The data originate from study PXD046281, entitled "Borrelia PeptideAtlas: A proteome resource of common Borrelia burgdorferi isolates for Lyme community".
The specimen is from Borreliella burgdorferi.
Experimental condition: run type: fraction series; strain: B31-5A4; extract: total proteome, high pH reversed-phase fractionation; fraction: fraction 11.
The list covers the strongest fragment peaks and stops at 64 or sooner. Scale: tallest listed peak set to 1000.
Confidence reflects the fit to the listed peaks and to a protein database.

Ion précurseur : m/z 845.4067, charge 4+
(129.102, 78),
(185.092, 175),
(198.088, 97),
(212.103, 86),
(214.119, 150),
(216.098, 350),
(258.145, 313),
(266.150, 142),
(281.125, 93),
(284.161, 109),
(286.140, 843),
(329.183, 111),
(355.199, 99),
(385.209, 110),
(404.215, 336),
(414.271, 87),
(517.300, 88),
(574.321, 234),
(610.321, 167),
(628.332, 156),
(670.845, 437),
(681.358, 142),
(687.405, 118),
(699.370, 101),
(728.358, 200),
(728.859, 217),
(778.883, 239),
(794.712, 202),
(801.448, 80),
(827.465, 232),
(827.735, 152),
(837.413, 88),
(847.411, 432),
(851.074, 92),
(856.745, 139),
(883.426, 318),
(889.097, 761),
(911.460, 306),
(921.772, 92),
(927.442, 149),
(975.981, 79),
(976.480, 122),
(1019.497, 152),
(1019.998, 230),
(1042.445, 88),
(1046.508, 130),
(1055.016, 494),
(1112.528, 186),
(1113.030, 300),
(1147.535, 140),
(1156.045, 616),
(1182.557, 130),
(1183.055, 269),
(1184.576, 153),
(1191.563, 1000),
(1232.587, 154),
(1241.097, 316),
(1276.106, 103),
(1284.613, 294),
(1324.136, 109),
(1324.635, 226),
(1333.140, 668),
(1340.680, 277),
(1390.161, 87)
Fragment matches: 1184.576 -> y10; 1340.680 -> y11; 670.845 -> y11^2+; 728.358 -> y12^2+; 778.883 -> y13^2+; 847.411 -> y14^2+; 911.460 -> y15^2+; 975.981 -> y16^2+; 1019.497 -> y17^2+; 1055.016 -> y18^2+; 1112.528 -> y19^2+; 1156.045 -> y20^2+; 1191.563 -> y21^2+; 794.712 -> y21^3+; 1241.097 -> y22^2+; 827.735 -> y22^3+; 1284.613 -> y23^2+; 856.745 -> y23^3+; 1333.140 -> y24^2+; 889.097 -> y24^3+; 1390.161 -> y25^2+; 286.140 -> b3; 385.209 -> b4; 1046.508 -> y18-17^2+; 1147.535 -> y20-17^2+; 1182.557 -> y21-18^2+; 1183.055 -> y21-17^2+; 1232.587 -> y22-17^2+; 1276.106 -> y23-17^2+; 1324.136 -> y24-18^2+; 258.145 -> a3; 185.092 -> internal PS; 198.088 -> internal NT-18; 212.103 -> internal NP; 214.119 -> internal VN; 216.098 -> internal NT; 266.150 -> internal PSV-18; 284.161 -> internal PSV; 355.199 -> internal PSVA; 728.859 -> y12^2+ isotope; 976.480 -> y16^2+ isotope; 1019.998 -> y17^2+ isotope; 1113.030 -> y19^2+ isotope; 1324.635 -> y24-18^2+ isotope
Match: DGIVNTNPSVASDASEKHTN(deam)RQPQQVNNNSR [more likely than not] / DGIVNTNPSVASDASEKHTNRQPQQVNN(deam)NSR [less likely] / DGIVNTNPSVASDASEKHTNRQPQQVN(deam)NNSR [less likely]
Observed mass: 3377.598 Da